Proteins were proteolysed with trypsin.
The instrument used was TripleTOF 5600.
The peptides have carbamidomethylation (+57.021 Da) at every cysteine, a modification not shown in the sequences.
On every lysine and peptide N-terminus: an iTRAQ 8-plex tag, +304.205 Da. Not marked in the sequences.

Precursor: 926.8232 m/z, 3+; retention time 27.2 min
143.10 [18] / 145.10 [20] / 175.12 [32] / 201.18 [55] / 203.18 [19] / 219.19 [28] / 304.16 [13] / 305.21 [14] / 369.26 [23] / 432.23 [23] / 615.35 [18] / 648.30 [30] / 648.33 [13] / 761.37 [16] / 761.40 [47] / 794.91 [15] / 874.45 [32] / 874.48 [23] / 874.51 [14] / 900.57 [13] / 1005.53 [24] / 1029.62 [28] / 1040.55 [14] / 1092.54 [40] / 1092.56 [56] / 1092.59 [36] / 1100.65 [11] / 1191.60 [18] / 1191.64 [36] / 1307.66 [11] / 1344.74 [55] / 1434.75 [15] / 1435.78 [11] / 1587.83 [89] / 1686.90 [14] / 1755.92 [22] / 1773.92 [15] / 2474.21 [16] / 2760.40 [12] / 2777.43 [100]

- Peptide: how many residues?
  18 amino acid residues.

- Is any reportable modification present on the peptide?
  Negative.

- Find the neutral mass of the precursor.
  2777.448 Da, the result of (m/z minus 1.00728) times 3.

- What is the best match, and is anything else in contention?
  KYEAEDQDVSMLLSEQER, probability 0.99

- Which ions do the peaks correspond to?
  b8 (1587.83), b6 (1344.74), y9 (1092.54), y7 (874.45), y5 (648.30), b3 (1029.62), y3 (432.23), b1^2 (369.26), b10-H2O (1755.92), b5^2 (615.35), y10 (1191.60), y6 (761.37), b10 (1773.92), b9 (1686.90), y2 (304.16), b2 (900.57), b4 (1100.65)